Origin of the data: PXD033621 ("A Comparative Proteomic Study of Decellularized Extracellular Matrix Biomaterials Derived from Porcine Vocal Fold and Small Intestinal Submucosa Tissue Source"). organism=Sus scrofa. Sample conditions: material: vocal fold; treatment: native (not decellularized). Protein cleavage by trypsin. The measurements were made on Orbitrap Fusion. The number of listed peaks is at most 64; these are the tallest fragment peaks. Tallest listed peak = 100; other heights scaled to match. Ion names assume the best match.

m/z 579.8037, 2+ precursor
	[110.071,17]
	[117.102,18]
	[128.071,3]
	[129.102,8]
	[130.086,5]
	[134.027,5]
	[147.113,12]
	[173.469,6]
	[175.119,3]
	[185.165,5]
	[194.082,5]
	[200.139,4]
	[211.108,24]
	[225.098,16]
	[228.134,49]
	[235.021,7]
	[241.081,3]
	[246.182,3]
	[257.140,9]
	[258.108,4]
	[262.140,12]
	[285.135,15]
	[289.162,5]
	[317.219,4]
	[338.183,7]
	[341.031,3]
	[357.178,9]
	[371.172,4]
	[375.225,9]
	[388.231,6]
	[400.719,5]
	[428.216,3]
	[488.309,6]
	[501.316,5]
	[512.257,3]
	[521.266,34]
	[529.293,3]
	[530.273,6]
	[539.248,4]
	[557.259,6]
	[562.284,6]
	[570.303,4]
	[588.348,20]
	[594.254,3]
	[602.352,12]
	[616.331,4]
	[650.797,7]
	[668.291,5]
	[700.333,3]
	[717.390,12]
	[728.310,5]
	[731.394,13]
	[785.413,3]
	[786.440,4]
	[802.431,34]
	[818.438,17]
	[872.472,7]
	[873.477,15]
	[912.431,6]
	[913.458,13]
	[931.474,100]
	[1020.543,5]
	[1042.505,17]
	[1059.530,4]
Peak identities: 147.113 = y1 | 262.140 = y2 | 375.225 = y3 | 488.309 = y4 | 602.352 = y5 | 731.394 = y6 | 802.431 = y7 | 931.474 = y8 | 1059.530 = y9 | 530.273 = y9^2 | 228.134 = b2 | 357.178 = b3 | 428.216 = b4 | 557.259 = b5 | 129.102 = y1-18 | 130.086 = y1-17 | 913.458 = y8-18 | 1042.505 = y9-17 | 521.266 = y9-18^2 | 211.108 = b2-17 | 539.248 = b5-18 | 200.139 = a2 | 258.108 = int QE
Candidate sequences:
1) VQEAENLLDK (99%)
PTMs: none
Elemental formula: C49H83N13O19
Error: +0.0 ppm
Share of listed intensity explained: 58%
Bonds covered: 9 of 9
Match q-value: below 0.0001
Stretches of unproven order: none